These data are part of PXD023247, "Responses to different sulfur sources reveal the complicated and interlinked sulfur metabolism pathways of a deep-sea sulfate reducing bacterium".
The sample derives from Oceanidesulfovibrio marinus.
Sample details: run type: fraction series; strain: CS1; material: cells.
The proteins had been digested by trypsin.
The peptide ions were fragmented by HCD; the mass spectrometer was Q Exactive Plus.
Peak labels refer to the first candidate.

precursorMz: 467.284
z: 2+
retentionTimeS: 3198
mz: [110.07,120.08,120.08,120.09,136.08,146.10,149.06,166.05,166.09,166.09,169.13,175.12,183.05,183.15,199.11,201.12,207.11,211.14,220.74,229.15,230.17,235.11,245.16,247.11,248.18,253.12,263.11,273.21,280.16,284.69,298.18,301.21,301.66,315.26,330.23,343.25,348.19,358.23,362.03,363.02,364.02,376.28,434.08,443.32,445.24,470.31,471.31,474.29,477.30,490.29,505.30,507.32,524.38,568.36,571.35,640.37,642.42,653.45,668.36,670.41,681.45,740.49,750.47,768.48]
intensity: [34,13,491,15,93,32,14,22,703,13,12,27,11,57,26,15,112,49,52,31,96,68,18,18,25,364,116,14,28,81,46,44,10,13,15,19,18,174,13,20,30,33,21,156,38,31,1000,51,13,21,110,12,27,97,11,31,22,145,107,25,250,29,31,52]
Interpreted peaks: y1 166.09, y2 253.12, b1 301.21, b2 358.23, b3 471.31, b4 568.36, b5 681.45, b6 768.48, y2-H2O 235.11, y3-H2O 348.19, y4-H2O 445.24, b6-H2O 750.47, a1 273.21, a2 330.23, a3 443.32, a5 653.45, a6 740.49, int(LP-CO) 183.15, int(LS) 201.12, int(LP) 211.14, int(PLS-H2O) 280.16, int(PLS) 298.18, immonium F 120.08, whole tag 230.17
Putative peptide: [+229.1629]-AGLPLSF - secure, 99%
Explained intensity: 74%; Backbone bonds with an ion: 6 of 6; Neutral mass: 932.553 Da; Specificity: one end was not made by the enzyme; Stretches of unproven order: none